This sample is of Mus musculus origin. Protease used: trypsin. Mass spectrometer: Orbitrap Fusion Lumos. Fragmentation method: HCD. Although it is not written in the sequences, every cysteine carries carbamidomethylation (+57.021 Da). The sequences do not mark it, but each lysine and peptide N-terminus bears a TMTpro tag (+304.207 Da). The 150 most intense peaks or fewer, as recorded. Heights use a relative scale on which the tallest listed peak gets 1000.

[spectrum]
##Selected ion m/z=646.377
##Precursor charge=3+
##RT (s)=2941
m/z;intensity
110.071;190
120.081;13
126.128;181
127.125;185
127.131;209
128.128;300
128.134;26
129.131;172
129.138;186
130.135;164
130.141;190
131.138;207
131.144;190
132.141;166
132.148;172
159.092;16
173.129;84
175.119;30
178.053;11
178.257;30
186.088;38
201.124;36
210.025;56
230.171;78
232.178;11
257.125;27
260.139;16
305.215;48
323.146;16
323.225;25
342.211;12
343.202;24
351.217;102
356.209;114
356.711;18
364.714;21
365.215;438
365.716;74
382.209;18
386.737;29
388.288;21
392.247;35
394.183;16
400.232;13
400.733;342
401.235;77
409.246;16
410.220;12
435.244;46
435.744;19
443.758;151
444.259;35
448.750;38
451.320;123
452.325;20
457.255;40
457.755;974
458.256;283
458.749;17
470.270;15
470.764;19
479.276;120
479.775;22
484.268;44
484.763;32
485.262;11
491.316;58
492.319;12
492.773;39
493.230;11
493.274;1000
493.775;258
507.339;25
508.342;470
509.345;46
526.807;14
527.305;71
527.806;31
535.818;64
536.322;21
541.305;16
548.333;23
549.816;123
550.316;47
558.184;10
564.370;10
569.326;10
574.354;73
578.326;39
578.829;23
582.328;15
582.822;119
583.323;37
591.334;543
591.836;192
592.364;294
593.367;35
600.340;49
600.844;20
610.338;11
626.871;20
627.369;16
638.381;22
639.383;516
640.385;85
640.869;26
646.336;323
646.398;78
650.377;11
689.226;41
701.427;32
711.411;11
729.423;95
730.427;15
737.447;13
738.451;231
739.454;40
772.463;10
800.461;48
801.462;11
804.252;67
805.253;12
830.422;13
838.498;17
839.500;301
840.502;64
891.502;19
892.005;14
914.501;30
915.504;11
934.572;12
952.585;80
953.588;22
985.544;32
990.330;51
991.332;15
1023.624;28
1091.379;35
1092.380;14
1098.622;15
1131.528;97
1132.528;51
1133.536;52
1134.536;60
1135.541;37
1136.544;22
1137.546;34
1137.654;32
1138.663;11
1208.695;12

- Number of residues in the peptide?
  Its length is 13 residues.

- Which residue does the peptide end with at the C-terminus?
  Lysine (K)

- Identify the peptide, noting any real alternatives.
  SVTHANALTVMGK [99%]

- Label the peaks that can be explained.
  * 110.071 = imm H
* 126.128 = tag reporter
* 127.125 = tag reporter
* 127.131 = tag reporter
* 128.128 = tag reporter
* 128.134 = tag reporter
* 129.131 = tag reporter
* 129.138 = tag reporter
* 130.135 = tag reporter
* 130.141 = tag reporter
* 131.138 = tag reporter
* 131.144 = tag reporter
* 132.141 = tag reporter
* 132.148 = tag reporter
* 173.129 = VT-CO internal
* 186.088 = AN internal
* 201.124 = VT internal
* 257.125 = ANA internal
* 305.215 = cleaved tag
* 323.146 = HAN internal
* 356.209 = b4-H2O^2
* 356.711 = b4-H2O^2 iso1
* 365.215 = b4^2
* 365.716 = b4^2 iso1
* 392.247 = b1
* 394.183 = HANA internal
* 400.733 = b5^2
* 401.235 = b5^2 iso1
* 448.750 = b6-H2O^2
* 451.320 = y1
* 452.325 = y1 iso1
* 457.755 = b6^2
* 458.256 = b6^2 iso1
* 484.268 = b7-H2O^2
* 484.763 = b7-NH3^2
* 485.262 = b7-NH3^2 iso1
* 491.316 = b2
* 492.319 = b2 iso1
* 493.274 = b7^2
* 493.775 = b7^2 iso1
* 508.342 = y2
* 509.345 = y2 iso1
* 541.305 = b8-NH3^2
* 549.816 = b8^2
* 550.316 = b8^2 iso1
* 564.370 = a3
* 574.354 = b3-H2O
* 591.334 = b9-H2O^2
* 591.836 = b9-H2O^2 iso1
* 592.364 = b3
* 593.367 = b3 iso1
* 600.340 = b9^2
* 600.844 = b9^2 iso1
* 639.383 = y3
* 640.385 = y3 iso1
* 640.869 = b10-H2O^2
* 701.427 = a4
* 711.411 = b4-H2O
* 729.423 = b4
* 730.427 = b4 iso1
* 738.451 = y4
* 739.454 = y4 iso1
* 772.463 = a5
* 800.461 = b5
* 801.462 = b5 iso1
* 839.500 = y5
* 840.502 = y5 iso1
* 914.501 = b6
* 915.504 = b6 iso1
* 934.572 = y6-H2O
* 952.585 = y6
* 953.588 = y6 iso1
* 985.544 = b7
* 1023.624 = y7
* 1098.622 = b8
* 1137.654 = y8
* 1138.663 = y8 iso1
* 1208.695 = y9

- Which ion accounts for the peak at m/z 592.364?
  What appears at m/z 592.364 is b3, namely the first 3 residues (SVT), charge 1+.